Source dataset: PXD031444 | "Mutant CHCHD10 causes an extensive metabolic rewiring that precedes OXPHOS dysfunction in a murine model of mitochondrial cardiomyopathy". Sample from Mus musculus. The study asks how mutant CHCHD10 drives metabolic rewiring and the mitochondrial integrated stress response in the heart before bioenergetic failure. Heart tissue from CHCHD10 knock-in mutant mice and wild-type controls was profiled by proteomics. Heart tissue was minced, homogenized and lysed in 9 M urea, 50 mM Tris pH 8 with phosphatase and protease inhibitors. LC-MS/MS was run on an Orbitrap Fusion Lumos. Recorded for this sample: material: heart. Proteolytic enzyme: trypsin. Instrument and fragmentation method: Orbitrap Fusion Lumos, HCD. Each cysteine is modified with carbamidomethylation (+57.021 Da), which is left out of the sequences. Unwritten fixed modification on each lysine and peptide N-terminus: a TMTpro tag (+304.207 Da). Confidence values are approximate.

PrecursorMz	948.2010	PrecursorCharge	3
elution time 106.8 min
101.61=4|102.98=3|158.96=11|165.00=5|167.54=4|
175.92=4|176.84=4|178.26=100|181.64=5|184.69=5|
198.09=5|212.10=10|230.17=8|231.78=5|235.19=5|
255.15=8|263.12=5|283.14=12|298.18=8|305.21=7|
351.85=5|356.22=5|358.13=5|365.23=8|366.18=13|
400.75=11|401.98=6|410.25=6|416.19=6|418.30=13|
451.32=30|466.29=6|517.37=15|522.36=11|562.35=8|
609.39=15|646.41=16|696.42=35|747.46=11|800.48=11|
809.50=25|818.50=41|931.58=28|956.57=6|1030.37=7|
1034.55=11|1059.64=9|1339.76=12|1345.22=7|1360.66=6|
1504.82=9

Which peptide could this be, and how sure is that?
LVETAIQSLDEPGGATFLSSAK [99%]

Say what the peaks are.
818.50 (b5) | 696.42 (y4) | 451.32 (y1) | 931.58 (b6) | 809.50 (y5) | 646.41 (b3) | 517.37 (b2) | 609.39 (y3) | 418.30 (b1) | 283.14 (internal-PGGA) | 1339.76 (y11) | 522.36 (y2) | 800.48 (b5-H2O) | 747.46 (b4) | 212.10 (internal-PGG) | 1059.64 (b7) | 305.21 (cleaved tag) | 956.57 (y6)

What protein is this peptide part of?
E3 ubiquitin-protein ligase TRIM63 (Trim63, Q38HM4), residues 259 to 280.

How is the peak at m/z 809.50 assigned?
m/z 809.50: y5, the last 5 residues (LSSAK), charge 1+.

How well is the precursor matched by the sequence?
The calculated m/z comes out at 948.1946, for an error of +6.7 ppm.